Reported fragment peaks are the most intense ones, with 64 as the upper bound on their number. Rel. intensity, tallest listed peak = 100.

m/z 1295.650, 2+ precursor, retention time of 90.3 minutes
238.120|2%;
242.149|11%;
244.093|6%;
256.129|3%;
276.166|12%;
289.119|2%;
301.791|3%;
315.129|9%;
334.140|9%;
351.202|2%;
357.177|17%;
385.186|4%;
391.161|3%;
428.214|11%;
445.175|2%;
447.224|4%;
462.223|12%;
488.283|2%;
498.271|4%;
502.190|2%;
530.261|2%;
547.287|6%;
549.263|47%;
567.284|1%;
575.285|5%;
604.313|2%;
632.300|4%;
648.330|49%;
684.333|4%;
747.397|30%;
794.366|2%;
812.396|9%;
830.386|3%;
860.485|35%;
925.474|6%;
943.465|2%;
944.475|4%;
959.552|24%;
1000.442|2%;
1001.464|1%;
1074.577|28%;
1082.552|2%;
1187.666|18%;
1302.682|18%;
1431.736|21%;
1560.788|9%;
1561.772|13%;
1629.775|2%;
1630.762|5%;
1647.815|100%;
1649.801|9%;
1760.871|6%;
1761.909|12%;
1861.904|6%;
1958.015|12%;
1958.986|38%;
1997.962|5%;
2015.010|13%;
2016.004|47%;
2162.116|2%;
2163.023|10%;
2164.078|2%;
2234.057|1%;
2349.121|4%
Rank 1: IQDAFGPTISEEDIDVLVVSGETR 99%
Modified residues: none | Elemental formula: C112H180N28O42 | Bond coverage: 20 of 23 | Organism: Sordaria macrospora
Peaks accounted for: 238.120: int(GPT-H2O) | 242.149: b(2) | 244.093: int(QD) | 256.129: int(GPT) | 276.166: y(2) | 315.129: int(QDA) | 334.140: int(DAF) | 357.177: b(3) | 391.161: int(DAFG) | 428.214: b(4) | 462.223: y(4) | 547.287: a(5) | 549.263: y(5) | 575.285: b(5) | 632.300: b(6) | 648.330: y(6) | 747.397: y(7) | 812.396: b(8)-H2O | 860.485: y(8) | 925.474: b(9)-H2O | 959.552: y(9) | 1074.577: y(10) | 1187.666: y(11) | 1302.682: y(12) | 1431.736: y(13) | 1560.788: y(14) | 1629.775: y(15)-H2O | 1630.762: y(15)-NH3 | 1647.815: y(15) | 1760.871: y(16) | 1861.904: y(17) | 1958.986: y(18) | 2016.004: y(19) | 2349.121: y(22)

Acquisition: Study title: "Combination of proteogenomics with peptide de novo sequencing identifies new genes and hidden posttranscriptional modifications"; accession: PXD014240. The sample analysed here came from Sordaria macrospora. The sample: strain: R19027 (wild type); genotype: wild type; genome: PRJNA391581; material: mycelium; time: 7 days; medium: BMM liquid medium; method: trypsin digestion, pH 8. Proteolysis: trypsin.